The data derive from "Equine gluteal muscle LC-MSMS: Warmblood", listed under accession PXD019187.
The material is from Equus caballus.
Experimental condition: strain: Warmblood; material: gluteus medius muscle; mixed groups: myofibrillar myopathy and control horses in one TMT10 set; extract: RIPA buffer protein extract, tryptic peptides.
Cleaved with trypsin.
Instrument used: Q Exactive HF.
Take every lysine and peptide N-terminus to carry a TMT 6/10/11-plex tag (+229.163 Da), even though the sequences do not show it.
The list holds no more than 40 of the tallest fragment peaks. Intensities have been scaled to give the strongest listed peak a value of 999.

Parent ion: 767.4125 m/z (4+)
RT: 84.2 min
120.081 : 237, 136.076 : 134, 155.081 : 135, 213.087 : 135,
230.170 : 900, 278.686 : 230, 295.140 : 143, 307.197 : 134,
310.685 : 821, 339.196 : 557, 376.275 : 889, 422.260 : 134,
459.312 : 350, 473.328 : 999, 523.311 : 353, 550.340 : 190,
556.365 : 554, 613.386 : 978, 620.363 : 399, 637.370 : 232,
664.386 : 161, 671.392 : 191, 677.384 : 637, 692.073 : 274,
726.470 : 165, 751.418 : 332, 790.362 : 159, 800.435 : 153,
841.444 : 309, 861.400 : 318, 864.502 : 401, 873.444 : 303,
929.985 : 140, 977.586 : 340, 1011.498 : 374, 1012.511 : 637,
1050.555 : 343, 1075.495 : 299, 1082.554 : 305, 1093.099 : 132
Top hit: M(+15.99)YYSAVDPTKDIFTGLIGPM(+15.99)K - 99%
Theoretical neutral mass: 3065.6426 Da; Precursor mass error: -7.1 ppm; Share of listed intensity explained: 67%; Bond coverage: 10 of 20; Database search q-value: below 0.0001; Source protein: Ceruloplasmin (CP, F6PQ46); Location: 537-557; Species: Equus caballus; Precursor neutral mass: 3065.621 Da; Stretches of unproven order: M1-S4, V6-D7, P8-D11, F13-G15
Ions assigned: 376.28 -> y1, 523.31 -> y2, 620.36 -> y3, 310.69 -> y3++, 677.38 -> y4, 339.20 -> y4++, 790.36 -> b4, 861.40 -> b5, 1075.50 -> b7, 873.44 -> b11++, 929.99 -> b12++, 1082.55 -> b15++, 459.31 -> y2-CH4SO, 556.37 -> y3-CH4SO, 278.69 -> y3-CH4SO++, 613.39 -> y4-CH4SO, 307.20 -> y4-CH4SO++, 726.47 -> y5-CH4SO, 1011.50 -> b7-CH4SO, 751.42 -> precursor-CH4SO++++, 671.39 -> int. DPTK, 120.08 -> F immonium, 136.08 -> Y immonium, 230.17 -> intact tag